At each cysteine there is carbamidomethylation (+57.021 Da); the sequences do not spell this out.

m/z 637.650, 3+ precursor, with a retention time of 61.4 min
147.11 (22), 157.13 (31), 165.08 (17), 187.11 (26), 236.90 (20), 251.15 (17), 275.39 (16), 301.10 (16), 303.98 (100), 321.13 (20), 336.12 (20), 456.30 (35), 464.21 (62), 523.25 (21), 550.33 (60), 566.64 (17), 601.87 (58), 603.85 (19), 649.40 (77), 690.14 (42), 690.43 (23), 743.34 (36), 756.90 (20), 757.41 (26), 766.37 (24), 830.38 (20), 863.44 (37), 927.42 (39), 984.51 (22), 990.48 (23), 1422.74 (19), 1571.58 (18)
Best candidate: HISLVVYGDPSGYSAM[Oxidation]AK
Match confidence: 90%
Lower-ranked matches: n/a
Bonds covered: 7 of 17
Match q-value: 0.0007
Source protein: Alpha-aminoadipic semialdehyde synthase, mitochondrial isoform X1 (aass, A0AC58IVD6)
Residues: 864-881
Organism: Danio rerio
Observed mass: 1909.928 Da
Order taken from the database: H1-I2, S3-V5, Y7-D9, P10-S11, G12-Y13, S14-A17
Interpreted peaks:
| m/z | ion |
|---|---|
| 147.11 | y(1) +K |
| 523.25 | y(5) |
| 743.34 | y(7) +GY |
| 927.42 | y(9) +PS |
| 464.21 | y(9)^2 |
| 251.15 | b(2) +HI |
| 550.33 | b(5) +SLV |
| 649.40 | b(6) +V |
| 984.51 | b(9) +YGD |
| 766.37 | y(8)-CH4SO |

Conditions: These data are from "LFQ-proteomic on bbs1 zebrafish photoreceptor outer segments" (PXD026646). The sample under study is from Danio rerio. Sample details: material: photoreceptor outer segments (retina); genotype: wild type sibling; time: adult, 5 months; extract: sucrose gradient enriched outer segments. For digestion, trypsin was used. Fragmentation was carried out by HCD, with Q Exactive HF as the instrument.